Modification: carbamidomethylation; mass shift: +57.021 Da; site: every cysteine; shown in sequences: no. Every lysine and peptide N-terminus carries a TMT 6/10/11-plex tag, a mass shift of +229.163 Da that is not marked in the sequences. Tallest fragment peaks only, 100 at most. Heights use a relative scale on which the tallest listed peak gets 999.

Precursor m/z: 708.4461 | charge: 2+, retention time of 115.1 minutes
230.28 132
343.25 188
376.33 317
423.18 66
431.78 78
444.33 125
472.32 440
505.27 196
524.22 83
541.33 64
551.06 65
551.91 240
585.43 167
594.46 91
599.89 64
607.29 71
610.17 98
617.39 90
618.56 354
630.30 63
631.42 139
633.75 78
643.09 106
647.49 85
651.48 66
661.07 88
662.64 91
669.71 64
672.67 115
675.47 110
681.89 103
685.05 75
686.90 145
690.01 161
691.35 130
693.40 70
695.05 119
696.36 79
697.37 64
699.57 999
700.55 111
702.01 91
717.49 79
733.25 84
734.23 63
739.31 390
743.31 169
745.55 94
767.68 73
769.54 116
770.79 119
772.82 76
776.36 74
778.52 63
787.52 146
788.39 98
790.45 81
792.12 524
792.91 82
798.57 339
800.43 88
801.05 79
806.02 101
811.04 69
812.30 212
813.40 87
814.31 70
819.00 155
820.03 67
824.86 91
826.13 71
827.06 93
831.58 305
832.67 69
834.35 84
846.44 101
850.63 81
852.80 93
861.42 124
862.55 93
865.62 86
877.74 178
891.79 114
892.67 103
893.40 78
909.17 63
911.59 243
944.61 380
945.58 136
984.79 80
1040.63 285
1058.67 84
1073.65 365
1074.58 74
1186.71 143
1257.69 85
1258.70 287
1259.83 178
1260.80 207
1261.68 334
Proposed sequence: LEINVLEK
How sure: almost certain
PTMs: only the fixed ones; Precursor error: -1.7 ppm; Explained intensity: 35%; Backbone bonds with an ion: 7 of 7; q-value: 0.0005; Protein: Dual specificity protein kinase CLK2 (CLK2, P49760); Taxon: Homo sapiens; Measured neutral mass: 1414.878 Da; Stretches of unproven order: none
Annotated peaks: 699.57 parent-H2O++ | 472.32 b2 | 944.61 y6 | 1073.65 y7 | 618.56 y3 | 798.57 b5 | 376.33 y1 | 831.58 y5 | 1040.63 b7 | 911.59 b6 | 505.27 y2 | 343.25 b1 | 585.43 b3 | 945.58 y6 isotope | 444.33 a2 | 717.49 y4 | 1074.58 y7 isotope | 832.67 y5 isotope

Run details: This one is from Homo sapiens. Digestion protease: trypsin. The peptide ions were fragmented by CID; the mass spectrometer was Orbitrap Fusion Lumos. Expect fragment mass errors of up to 0.5 m/z.